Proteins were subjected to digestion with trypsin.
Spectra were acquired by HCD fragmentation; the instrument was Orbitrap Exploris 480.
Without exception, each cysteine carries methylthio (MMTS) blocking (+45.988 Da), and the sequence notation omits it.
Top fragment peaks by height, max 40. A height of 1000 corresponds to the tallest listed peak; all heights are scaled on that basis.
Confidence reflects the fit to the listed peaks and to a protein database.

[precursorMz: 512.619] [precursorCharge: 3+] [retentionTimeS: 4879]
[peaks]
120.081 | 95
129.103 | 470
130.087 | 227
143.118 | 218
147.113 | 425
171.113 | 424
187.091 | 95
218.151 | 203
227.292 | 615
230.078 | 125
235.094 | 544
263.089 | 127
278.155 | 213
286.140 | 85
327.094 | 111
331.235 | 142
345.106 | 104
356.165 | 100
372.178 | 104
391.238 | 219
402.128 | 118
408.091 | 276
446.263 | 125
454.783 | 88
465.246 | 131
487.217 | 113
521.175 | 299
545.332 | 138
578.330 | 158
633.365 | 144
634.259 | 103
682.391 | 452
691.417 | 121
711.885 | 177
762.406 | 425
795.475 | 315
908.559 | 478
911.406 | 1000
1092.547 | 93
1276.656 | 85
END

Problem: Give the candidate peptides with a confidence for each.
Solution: LGGDDGILLHVDLAK
Match probability: 99%
Alternatives: nothing close

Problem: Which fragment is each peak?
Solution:
y1	147.113
y2	218.151
y3	331.235
y4	446.263
y5	545.332
y6	682.391
y7	795.475
y8	908.559
y8^2+	454.783
y14^2+	711.885
b2	171.113
y1-H2O	129.103
y1-NH3	130.087
a2	143.118
int GGD	230.078
int DGI	286.140
int GGDD	345.106
int LHVD	465.246

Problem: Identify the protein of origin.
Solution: Probable phosphoribosylformylglycinamidine synthase, chloroplastic/mitochondrial (At1g74260, Q9M8D3), residues 924 to 938; it is shared, with other genes numbering 4.

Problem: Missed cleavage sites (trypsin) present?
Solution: The peptide contains none.